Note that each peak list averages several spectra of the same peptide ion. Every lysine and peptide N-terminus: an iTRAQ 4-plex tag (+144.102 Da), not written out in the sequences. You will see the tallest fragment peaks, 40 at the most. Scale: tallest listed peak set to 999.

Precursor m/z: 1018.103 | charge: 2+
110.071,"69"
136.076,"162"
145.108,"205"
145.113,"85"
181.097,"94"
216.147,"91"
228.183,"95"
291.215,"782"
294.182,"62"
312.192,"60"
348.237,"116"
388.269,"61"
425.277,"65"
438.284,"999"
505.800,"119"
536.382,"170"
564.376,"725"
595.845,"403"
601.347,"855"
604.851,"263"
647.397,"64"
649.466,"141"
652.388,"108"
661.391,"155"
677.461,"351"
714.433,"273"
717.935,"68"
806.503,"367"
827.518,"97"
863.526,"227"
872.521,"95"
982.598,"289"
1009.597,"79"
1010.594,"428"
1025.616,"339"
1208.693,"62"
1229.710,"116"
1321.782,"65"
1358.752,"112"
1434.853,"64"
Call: FKIEGFPTLLYFK
ID confidence: 99%
Alternative assignments: -
Calculated monoisotopic mass: 2034.1919 Da
Share of listed intensity explained: 92%
Bond coverage: 11 of 12
Order not shown by the fragments: P7-T8
Annotation:
110.071,"69" none
136.076,"162" immonium Y
145.108,"205" whole tag
145.113,"85" none
181.097,"94" none
216.147,"91" none
228.183,"95" none
291.215,"782" y1
294.182,"62" PTL-H2O internal
312.192,"60" PTL internal
348.237,"116" none
388.269,"61" none
425.277,"65" PTLL internal
438.284,"999" y2
505.800,"119" b6(2+)
536.382,"170" a2
564.376,"725" b2
595.845,"403" b8-H2O(2+)
601.347,"855" y3
604.851,"263" b8(2+)
647.397,"64" none
649.466,"141" a3
652.388,"108" b9-H2O(2+)
661.391,"155" b9(2+)
677.461,"351" b3
714.433,"273" y4
717.935,"68" b10(2+)
806.503,"367" b4
827.518,"97" y5
863.526,"227" b5
872.521,"95" y12(2+)
982.598,"289" a6
1009.597,"79" precursor-NH3(2+)
1010.594,"428" b6
1025.616,"339" y7
1208.693,"62" b8
1229.710,"116" y9
1321.782,"65" b9
1358.752,"112" y10
1434.853,"64" b10

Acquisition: Sample organism: Plasmodium falciparum. The peptide ions were fragmented by HCD.